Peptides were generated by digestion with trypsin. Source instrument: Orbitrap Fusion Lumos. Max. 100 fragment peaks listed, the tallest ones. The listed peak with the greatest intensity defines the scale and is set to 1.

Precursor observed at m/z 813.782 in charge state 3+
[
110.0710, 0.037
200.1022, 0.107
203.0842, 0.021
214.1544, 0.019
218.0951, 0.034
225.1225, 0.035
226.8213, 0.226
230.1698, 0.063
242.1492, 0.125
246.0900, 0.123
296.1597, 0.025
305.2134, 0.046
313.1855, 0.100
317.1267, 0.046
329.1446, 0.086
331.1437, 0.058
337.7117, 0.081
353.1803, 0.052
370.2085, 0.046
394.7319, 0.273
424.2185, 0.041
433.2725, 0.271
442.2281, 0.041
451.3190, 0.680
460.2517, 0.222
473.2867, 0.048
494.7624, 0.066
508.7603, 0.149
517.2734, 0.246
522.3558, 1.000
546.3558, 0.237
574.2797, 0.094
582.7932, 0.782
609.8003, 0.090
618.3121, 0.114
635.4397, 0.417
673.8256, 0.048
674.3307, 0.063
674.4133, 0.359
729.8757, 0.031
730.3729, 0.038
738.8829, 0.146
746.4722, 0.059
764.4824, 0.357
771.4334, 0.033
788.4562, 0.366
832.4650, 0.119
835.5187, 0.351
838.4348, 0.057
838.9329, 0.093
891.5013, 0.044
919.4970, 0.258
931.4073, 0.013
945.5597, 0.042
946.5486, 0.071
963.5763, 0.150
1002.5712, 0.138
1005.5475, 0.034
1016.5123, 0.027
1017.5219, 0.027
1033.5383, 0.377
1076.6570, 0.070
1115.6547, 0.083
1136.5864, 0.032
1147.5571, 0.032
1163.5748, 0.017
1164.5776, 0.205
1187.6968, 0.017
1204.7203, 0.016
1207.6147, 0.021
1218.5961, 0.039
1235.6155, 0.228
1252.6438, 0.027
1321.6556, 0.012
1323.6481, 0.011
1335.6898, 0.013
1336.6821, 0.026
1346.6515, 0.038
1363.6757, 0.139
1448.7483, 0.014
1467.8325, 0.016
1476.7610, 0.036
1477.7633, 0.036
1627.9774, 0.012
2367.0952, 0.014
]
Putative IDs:
  (+304.21)-QLQNMNMAQLQAEIAK(+304.21) - very strong
Explained intensity: 66%
Order not shown by the fragments: none
Annotation: 200.10 -> AQ internal, 203.08 -> MA internal, 214.15 -> LQ-CO internal, 218.10 -> NM-CO internal, 242.15 -> LQ internal, 246.09 -> NM internal, 305.21 -> tag ion, 313.19 -> AQL internal, 317.13 -> NMA internal, 329.14 -> QAE internal, 331.14 -> MAQ internal, 370.21 -> QLQ internal, 433.27 -> b1, 442.23 -> LQAE internal, 451.32 -> y1, 473.29 -> y6-H2O++, 522.36 -> y2, 546.36 -> b2, 635.44 -> y3, 674.41 -> b3, 746.47 -> y4-H2O, 764.48 -> y4, 771.43 -> b4-NH3, 788.46 -> b4, 835.52 -> y5, 891.50 -> a5, 919.50 -> b5, 945.56 -> y6-H2O, 946.55 -> y6-NH3, 963.58 -> y6, 1005.55 -> a6, 1016.51 -> b6-NH3, 1017.52 -> b6-NH3 13C, 1033.54 -> b6, 1076.66 -> y7, 1136.59 -> a7, 1147.56 -> b7-NH3, 1164.58 -> b7, 1187.70 -> y8-NH3, 1204.72 -> y8, 1207.61 -> a8, 1218.60 -> b8-NH3, 1235.62 -> b8, 1346.65 -> b9-NH3, 1363.68 -> b9, 1476.76 -> b10, 1477.76 -> b10 13C